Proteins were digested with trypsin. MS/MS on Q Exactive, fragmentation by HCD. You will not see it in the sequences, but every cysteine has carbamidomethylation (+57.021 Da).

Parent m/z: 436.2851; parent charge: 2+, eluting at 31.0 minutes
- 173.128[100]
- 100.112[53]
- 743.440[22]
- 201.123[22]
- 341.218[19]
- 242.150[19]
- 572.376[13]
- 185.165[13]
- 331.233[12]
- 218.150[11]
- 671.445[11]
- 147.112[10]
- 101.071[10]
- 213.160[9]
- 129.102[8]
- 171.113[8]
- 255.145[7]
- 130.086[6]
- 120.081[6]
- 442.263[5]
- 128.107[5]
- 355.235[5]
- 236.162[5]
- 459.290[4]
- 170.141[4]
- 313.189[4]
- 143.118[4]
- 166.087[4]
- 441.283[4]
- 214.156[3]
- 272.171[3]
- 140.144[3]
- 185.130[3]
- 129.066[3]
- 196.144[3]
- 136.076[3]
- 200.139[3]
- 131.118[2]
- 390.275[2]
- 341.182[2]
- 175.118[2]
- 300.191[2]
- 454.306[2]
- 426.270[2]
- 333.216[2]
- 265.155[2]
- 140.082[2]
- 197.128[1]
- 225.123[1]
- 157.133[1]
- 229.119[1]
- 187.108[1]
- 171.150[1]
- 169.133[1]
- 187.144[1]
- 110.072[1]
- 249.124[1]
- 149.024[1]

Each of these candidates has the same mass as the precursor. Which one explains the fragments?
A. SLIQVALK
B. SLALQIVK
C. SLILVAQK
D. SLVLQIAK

SLVLQIAK, option D.

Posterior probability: 0.99
Identified fragments: {"101.07": "immonium Q", "129.10": "y1-H2O", "130.09": "y1-NH3", "147.11": "y1", "157.13": "internal IA-CO", "173.13": "a2", "185.13": "internal IA", "185.17": "internal LV-CO", "200.14": "y2-H2O", "201.12": "b2", "213.16": "internal LV", "214.16": "internal LQ-CO", "218.15": "y2", "242.15": "internal LQ", "300.19": "b3", "313.19": "internal QIA", "331.23": "y3", "341.22": "internal VLQ", "355.24": "internal LQI", "426.27": "internal LQIA", "441.28": "y4-H2O", "442.26": "y4-NH3", "459.29": "y4", "572.38": "y5", "671.45": "y6"}